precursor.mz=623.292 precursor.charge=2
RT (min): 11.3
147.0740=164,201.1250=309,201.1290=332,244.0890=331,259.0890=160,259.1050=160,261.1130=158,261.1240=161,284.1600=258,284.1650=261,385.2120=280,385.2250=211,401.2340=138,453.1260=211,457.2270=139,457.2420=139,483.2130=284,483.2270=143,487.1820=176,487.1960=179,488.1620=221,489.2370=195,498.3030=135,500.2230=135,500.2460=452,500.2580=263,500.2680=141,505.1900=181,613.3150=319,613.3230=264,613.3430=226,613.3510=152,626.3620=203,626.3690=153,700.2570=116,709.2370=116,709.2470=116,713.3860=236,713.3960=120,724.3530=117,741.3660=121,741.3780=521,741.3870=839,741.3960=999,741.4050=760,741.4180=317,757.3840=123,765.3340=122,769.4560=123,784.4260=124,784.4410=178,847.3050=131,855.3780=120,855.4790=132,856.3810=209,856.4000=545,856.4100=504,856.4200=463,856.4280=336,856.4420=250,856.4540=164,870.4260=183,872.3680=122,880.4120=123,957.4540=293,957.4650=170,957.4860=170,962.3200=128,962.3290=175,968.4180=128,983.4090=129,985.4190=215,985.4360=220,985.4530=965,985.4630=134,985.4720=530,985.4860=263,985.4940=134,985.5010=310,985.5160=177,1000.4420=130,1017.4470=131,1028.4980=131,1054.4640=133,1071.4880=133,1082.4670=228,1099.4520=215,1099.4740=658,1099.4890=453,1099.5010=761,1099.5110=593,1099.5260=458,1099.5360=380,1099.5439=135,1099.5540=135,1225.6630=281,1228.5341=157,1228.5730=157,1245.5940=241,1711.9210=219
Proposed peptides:
1. DIRDIQDENQ [0.98]
Mods: none | Molecular formula: C49H80N16O22 | Calculated monoisotopic mass: 1244.5633 Da | Explained intensity: 25% | Precursor neutral mass: 1244.569 Da
Fragment annotation: y1 = 147.0740, y2 = 261.1240, y4 = 505.1900, y8 = 1017.4470, b3 = 385.2250, b4 = 500.2460, b5 = 613.3230, b6 = 741.3870, b7 = 856.4200, b8 = 985.4630, b9 = 1099.5010, y2-17 = 244.0890, y4-18 = 487.1820, y4-17 = 488.1620, y8-17 = 1000.4420, y8-18^2 = 500.2230, b4-17 = 483.2130, b6-17 = 724.3530, b8-17 = 968.4180, b9-17 = 1082.4670, a2 = 201.1250, a6 = 713.3960, a8 = 957.4650, internal IRDI = 498.3030

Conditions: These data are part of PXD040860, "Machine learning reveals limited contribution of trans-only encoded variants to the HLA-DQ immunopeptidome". The sample was taken from Homo sapiens. Conditions of this sample: run type: fraction series; strain: IHW09084; material: HLA-homozygous B lymphoblastoid cells; medium: RPMI with 15% fetal bovine serum and sodium pyruvate; extract: HLA-DQ-bound peptides (SPVL3 antibody affinity eluate); fraction: RP-HPLC fraction 16. The workflow contained no protease digestion step. Acquisition was done on TripleTOF 5600.